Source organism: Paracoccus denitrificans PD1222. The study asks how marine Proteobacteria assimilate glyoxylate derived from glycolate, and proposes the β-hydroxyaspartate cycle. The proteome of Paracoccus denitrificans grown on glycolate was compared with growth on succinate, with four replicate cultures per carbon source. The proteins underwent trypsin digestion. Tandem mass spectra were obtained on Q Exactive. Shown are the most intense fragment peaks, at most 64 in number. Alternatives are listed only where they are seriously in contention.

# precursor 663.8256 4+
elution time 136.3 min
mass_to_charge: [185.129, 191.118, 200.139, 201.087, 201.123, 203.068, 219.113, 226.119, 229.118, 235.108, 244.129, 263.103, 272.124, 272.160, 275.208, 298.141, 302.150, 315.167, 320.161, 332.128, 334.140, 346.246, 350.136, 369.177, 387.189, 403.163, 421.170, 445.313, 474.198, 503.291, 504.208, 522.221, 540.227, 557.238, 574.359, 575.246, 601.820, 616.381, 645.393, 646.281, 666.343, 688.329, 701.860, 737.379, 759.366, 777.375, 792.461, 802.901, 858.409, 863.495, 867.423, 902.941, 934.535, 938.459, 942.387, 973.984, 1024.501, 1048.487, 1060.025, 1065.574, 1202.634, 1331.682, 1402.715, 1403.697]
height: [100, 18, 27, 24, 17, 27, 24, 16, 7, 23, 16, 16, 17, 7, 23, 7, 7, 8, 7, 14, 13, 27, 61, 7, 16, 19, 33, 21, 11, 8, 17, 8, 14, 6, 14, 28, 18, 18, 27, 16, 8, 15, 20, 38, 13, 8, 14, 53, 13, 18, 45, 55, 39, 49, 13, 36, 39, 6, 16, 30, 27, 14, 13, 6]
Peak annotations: [(185.129, "b2+"), (191.118, "internal FA-CO"), (200.139, "internal AK"), (201.087, "internal AE"), (201.123, "internal LS"), (203.068, "internal SD"), (219.113, "internal FA"), (226.119, "internal ATA-H2O"), (229.118, "internal EV"), (235.108, "internal DF-CO"), (244.129, "internal ATA"), (263.103, "internal DF"), (272.124, "internal AAE"), (272.160, "b3+"), (275.208, "y2+"), (302.150, "internal FAT-H2O"), (315.167, "internal ATAA"), (320.161, "internal FAT"), (332.128, "internal AEM"), (334.140, "internal DFA"), (346.246, "y3+"), (350.136, "internal SDF"), (369.177, "b4-H2O+"), (387.189, "b4+"), (403.163, "internal AAEM"), (421.170, "internal SDFA"), (445.313, "y4+"), (574.359, "y5+"), (601.820, "y11++"), (645.393, "y6+"), (666.343, "y12++"), (688.329, "b7-H2O+"), (701.860, "y13++"), (737.379, "y14++"), (759.366, "b8-H2O+"), (777.375, "b8+"), (792.461, "y7+"), (802.901, "y15++"), (858.409, "y16-H2O++"), (863.495, "y8+"), (867.423, "y16++"), (902.941, "y17++"), (934.535, "y9+"), (938.459, "y18++"), (973.984, "y19++"), (1024.501, "y20++"), (1048.487, "b11+"), (1060.025, "y21++"), (1065.574, "y10+"), (1202.634, "y11+"), (1331.682, "y12+"), (1402.715, "y13+")]
Ranked matches: {"ALSDFATAAAEMAAEHMAAFAEVAKK": 0.99}
Modifications: none
Elemental formula: C116H182N30O37S2
Mass error: +0.4 ppm
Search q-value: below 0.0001
Source protein: Phasin (Pden_0959, A1B0M6)
Precursor neutral mass: 2651.273 Da